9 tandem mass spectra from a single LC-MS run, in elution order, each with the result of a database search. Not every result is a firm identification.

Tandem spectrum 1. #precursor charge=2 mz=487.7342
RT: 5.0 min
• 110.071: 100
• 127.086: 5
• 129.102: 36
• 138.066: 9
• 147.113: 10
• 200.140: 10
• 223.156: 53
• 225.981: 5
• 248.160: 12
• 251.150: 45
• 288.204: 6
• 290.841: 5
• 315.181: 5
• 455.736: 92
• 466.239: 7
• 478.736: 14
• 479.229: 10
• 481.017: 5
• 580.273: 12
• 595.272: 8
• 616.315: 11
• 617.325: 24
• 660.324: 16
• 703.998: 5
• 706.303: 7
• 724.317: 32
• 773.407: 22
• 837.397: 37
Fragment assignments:
110.07	Imm-H
129.10	y1-H2O
147.11	y1
223.16	a2
248.16	y2
251.15	b2
455.74	precursor-CH4SO²⁺
580.27	b5
595.27	y5
706.30	y6-H2O
724.32	y6
773.41	y7-CH4SO
837.40	y7
Proposed sequence: HLEEAM[Oxidation]TK (near certain)

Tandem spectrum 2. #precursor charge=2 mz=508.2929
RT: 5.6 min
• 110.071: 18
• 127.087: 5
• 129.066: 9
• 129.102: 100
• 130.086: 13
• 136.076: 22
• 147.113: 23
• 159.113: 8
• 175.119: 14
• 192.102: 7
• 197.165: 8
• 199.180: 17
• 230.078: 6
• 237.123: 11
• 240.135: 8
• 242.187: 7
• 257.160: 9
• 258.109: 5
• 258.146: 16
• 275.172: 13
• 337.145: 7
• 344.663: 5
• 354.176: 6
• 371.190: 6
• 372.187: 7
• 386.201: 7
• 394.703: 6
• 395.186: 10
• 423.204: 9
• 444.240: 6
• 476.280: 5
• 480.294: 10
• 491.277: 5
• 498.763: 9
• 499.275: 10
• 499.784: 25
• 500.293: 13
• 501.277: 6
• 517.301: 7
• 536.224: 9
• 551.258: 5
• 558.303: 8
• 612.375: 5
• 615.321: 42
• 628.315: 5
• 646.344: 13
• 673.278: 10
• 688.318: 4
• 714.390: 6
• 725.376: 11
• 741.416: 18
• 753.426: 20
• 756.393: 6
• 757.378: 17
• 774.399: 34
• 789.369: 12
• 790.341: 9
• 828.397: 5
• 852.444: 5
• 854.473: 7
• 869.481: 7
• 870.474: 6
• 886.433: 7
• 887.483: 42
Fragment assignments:
129.10	y1-H2O
130.09	y1-NH3
147.11	y1
242.19	b2
257.16	y2-H2O
258.15	y2-NH3
275.17	y2
386.20	y3-H2O
444.24	y7²⁺
499.78	precursor-NH3²⁺
517.30	y4
612.38	b5
646.34	y5
741.42	b6
756.39	y6-H2O
757.38	y6-NH3
774.40	y6
852.44	b7-NH3
869.48	b7
870.47	y7-NH3
887.48	y7
Proposed sequence: KLQELEQK (near certain)

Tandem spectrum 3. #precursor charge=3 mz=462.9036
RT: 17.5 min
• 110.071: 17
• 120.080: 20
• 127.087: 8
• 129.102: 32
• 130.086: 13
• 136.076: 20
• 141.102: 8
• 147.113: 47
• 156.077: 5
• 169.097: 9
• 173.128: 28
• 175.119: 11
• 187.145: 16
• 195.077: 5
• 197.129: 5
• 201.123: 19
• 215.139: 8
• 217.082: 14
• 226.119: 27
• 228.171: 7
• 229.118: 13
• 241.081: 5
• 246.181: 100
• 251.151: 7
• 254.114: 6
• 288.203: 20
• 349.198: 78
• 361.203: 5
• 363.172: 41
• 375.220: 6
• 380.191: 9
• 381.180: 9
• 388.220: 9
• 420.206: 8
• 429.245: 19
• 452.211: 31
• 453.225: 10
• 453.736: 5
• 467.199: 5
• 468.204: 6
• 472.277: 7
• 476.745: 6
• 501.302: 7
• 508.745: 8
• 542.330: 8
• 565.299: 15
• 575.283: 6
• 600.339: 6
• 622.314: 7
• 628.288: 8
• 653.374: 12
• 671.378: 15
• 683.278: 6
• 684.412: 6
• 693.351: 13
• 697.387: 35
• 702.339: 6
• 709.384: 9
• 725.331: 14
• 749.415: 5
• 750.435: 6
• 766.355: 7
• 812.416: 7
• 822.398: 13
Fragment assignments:
110.07	Imm-H
129.10	y1-H2O
130.09	y1-NH3
147.11	y1
215.14	a2
363.17	y3-H2O
380.19	b3
381.18	y3
388.22	y4-CH4SO
452.21	y4
501.30	y5-CH4SO
565.30	y5
622.31	b5
693.35	b6
822.40	b7
Proposed sequence: IEHLEAELASM[Oxidation]K (near certain)
Probably mixed in: IDPGAPLDK, 2+, precursor 463.25. Ions: b2 229.12, y3 375.22, y4 472.28, y7 697.39, y8 812.42

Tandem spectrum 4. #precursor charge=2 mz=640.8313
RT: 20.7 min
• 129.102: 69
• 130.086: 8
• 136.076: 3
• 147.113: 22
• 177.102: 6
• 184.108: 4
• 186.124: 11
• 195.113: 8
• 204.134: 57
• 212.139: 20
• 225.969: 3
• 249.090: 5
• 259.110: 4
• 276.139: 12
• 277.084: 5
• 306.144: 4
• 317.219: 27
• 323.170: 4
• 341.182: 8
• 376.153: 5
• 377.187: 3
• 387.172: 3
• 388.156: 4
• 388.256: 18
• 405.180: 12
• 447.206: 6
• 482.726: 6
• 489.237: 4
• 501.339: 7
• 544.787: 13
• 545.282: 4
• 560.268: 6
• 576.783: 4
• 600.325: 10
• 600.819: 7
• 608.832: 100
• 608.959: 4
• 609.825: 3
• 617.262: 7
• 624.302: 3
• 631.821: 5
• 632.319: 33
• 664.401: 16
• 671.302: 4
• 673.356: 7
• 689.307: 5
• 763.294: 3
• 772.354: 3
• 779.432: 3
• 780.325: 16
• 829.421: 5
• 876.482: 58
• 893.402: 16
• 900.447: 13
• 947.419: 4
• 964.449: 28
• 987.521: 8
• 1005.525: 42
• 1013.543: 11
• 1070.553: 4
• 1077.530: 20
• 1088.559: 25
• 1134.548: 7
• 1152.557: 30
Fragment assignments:
129.10	y1-H2O
130.09	y1-NH3
136.08	Imm-Y
147.11	y1
186.12	y2-H2O
204.13	y2
212.14	b2-CH4SO
249.09	internal-M[Oxidation]E-CO
259.11	b2-NH3
276.14	b2
277.08	internal-M[Oxidation]E
317.22	y3
341.18	b3-CH4SO
376.15	internal-PDY
377.19	a3
387.17	b3-H2O
388.16	b3-NH3
388.26	y4
405.18	b3
447.21	b7²⁺
482.73	b8²⁺
489.24	internal-PDYL
501.34	y5
544.79	y10-CH4SO²⁺
560.27	internal-PDYLA
576.78	y10²⁺
608.83	precursor-CH4SO²⁺
617.26	b5
631.82	precursor-H2O²⁺
632.32	precursor-NH3²⁺
664.40	y6
673.36	internal-PDYLAL
763.29	b6-NH3
779.43	y7
780.33	b6
876.48	y8
893.40	b7
900.45	b8-CH4SO
947.42	b8-NH3
964.45	b8
987.52	y9-H2O
1005.53	y9
1070.55	b10-CH4SO
1077.53	b9
1088.56	y10-CH4SO
1134.55	b10
1152.56	y10
Proposed sequence: KM[Oxidation]EPDYLALGK (near certain)

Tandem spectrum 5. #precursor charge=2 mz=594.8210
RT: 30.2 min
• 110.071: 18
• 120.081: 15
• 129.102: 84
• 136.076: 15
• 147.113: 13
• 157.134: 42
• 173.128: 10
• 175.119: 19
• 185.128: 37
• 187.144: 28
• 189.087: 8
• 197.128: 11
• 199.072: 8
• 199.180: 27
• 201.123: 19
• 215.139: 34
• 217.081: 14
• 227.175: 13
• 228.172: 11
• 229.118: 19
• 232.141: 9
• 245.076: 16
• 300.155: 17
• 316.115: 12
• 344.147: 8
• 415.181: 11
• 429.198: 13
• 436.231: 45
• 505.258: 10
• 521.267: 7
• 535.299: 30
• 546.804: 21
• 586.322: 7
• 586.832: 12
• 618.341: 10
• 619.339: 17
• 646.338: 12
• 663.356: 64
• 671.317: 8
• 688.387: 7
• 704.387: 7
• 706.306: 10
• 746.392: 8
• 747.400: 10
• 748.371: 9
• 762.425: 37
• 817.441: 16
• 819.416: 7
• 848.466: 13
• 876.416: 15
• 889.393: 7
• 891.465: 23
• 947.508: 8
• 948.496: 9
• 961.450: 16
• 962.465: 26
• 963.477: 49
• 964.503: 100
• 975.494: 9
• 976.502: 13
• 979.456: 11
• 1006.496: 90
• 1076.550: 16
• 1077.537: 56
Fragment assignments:
175.12	y1
199.18	a2
227.18	b2
505.26	y4
586.32	precursor-NH3²⁺
618.34	y5
746.39	y6
962.47	y8
Proposed sequence: ILDTQLAVC[Carbamidomethyl]R (very likely)

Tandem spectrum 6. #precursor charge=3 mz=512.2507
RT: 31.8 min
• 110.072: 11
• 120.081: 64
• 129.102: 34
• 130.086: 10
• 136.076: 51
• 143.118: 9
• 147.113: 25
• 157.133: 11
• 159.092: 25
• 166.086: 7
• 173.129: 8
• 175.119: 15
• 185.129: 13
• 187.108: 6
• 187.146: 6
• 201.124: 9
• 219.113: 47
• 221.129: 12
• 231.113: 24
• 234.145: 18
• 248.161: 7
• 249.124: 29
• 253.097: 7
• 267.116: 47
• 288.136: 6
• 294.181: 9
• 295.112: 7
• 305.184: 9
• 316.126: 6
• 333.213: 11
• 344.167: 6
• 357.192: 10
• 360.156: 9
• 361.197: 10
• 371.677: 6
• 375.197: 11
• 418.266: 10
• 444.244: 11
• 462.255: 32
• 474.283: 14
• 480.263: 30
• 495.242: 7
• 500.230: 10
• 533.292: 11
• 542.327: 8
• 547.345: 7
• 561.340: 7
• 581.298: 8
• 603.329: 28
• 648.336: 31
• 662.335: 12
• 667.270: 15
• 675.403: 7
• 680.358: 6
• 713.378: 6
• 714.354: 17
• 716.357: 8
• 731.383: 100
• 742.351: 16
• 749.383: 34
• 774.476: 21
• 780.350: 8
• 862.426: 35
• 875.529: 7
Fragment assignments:
157.13	a2
175.12	y1
185.13	b2
667.27	y5
716.36	y6-CH4SO
780.35	y6
Proposed sequence: IAALEEQLDM[Oxidation]ETR (likely)
Probably mixed in: EFTWEVSK, 2+, precursor 513.25. Ions: y1 147.11, y2 234.15, y3 333.21, y4 462.26, y5 648.34, y6 749.38

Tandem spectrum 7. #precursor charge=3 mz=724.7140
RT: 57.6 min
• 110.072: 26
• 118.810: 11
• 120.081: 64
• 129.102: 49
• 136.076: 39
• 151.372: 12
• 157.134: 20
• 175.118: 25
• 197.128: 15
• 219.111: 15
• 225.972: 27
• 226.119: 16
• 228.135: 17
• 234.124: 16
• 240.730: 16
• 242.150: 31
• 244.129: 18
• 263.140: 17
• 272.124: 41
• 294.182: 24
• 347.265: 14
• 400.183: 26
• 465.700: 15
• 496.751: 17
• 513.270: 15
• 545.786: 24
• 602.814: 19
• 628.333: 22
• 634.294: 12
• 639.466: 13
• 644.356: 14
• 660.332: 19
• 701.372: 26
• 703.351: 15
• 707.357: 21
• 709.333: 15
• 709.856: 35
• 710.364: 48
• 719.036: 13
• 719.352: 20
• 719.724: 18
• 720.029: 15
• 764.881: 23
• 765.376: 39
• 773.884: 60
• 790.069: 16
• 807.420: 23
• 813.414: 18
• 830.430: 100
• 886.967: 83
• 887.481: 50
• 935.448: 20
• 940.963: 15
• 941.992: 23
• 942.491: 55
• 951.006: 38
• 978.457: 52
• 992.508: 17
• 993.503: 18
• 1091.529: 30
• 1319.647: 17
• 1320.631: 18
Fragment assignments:
175.12	y1
228.14	internal-VQ
242.15	internal-QL
244.13	a3
272.12	b3
400.18	b4
513.27	b5
602.81	y10²⁺
660.33	y11²⁺
709.86	y12²⁺
710.36	y12²⁺ M+1
719.04	precursor-NH3³⁺
764.88	y13-H2O²⁺
765.38	y13-NH3²⁺
773.88	y13²⁺
830.43	y14²⁺
886.97	y15²⁺
941.99	y16-H2O²⁺
942.49	y16-NH3²⁺
951.01	y16²⁺
978.46	y8
1091.53	y9
1319.65	y11
Proposed sequence: DGVQLLQVDLLSSEKENER (very likely)

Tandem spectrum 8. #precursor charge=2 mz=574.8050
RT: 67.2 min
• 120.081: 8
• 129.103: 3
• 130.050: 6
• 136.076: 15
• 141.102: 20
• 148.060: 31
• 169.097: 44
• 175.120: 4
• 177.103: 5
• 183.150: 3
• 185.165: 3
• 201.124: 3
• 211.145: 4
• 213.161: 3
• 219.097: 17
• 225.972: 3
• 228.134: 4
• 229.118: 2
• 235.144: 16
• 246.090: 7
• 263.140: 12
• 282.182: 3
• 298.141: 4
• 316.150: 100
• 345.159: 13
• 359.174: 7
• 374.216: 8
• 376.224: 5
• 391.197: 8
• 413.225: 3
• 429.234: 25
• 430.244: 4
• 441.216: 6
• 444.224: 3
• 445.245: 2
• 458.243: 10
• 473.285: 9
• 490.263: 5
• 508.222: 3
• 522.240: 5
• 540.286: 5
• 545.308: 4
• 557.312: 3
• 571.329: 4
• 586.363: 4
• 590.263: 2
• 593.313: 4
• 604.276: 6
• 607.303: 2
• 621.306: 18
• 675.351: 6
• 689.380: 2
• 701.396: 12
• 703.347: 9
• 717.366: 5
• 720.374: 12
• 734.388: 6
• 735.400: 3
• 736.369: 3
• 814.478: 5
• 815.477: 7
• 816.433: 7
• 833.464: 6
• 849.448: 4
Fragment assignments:
130.05	y1-H2O
136.08	Imm-Y
141.10	internal-PA-CO
148.06	y1
169.10	internal-PA
183.15	internal-LP-CO
185.17	internal-VL-CO
211.15	internal-LP
213.16	internal-VL
219.10	y2
228.13	internal-LN
235.14	a2
246.09	internal-NM
263.14	b2
282.18	internal-LPA
298.14	y3-H2O
316.15	y3
345.16	internal-NMV
359.17	internal-LNM
376.22	b3
391.20	internal-YLN
429.23	y4
458.24	internal-LNMV
490.26	b4
522.24	internal-YLNM
593.31	a5
604.28	b5-NH3
621.31	b5
703.35	b6-NH3
720.37	b6
816.43	b7-NH3
833.46	b7
Proposed sequence: VYLNMVLPAE (near certain)
Probably mixed in: GFGTDEDAIIDIVAQR, 3+, precursor 573.96. Ions: y1 175.12, y3 374.22, y4 473.29, y5 586.36, y6 701.40, y7 814.48

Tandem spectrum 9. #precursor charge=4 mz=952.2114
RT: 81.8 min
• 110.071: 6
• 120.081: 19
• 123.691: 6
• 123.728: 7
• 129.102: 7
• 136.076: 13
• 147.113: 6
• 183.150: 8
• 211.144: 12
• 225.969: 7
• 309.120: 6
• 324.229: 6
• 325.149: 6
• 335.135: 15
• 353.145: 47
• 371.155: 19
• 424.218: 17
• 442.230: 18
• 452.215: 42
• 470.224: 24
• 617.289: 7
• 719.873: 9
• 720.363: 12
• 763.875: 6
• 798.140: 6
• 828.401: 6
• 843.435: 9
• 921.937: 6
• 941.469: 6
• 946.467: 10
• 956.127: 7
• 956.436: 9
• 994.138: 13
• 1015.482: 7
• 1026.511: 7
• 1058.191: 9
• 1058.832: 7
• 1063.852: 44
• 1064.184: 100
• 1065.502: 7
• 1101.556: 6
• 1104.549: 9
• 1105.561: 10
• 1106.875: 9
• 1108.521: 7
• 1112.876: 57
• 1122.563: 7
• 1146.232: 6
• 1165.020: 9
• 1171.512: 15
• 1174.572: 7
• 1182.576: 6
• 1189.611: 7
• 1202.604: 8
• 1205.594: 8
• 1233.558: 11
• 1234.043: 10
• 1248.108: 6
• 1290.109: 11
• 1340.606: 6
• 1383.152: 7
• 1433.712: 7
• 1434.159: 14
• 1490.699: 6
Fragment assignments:
110.07	Imm-H
120.08	Imm-F
129.10	y1-H2O
147.11	y1
183.15	internal-PL-CO
211.14	internal-PL
324.23	internal-PLL
353.15	b4-H2O
371.16	b4
442.23	a5
452.22	b5-H2O
470.22	b5
617.29	b6
720.36	y12²⁺
763.88	y13²⁺
828.40	y14²⁺
843.44	y7
1063.85	y27³⁺
1064.18	y27³⁺ M+1
1104.55	y9
1105.56	y9 M+1
1112.88	y28³⁺
1165.02	y19²⁺
1205.59	y10
1233.56	y20²⁺
1290.11	y21²⁺
1383.15	y23²⁺
Proposed sequence: [Gln->pyro-Glu]-QGTTVFPLLTSVLHDENEWESPHTFNPSHFLDK (very likely)

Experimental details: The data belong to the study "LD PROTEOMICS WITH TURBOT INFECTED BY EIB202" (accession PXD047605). This one is from Scophthalmus maximus. Turbot were injected intraperitoneally with PBS, live Edwardsiella piscicida EIB202, or inactivated EIB202 to test how immune stimulation changes the liver lipid droplet proteome. Liver lipid droplets were isolated 48 hours after injection and analysed by label-free quantitative proteomics. Protein digestion was performed with trypsin. The measurements used Q Exactive HF as the mass spectrometer and HCD for fragmentation.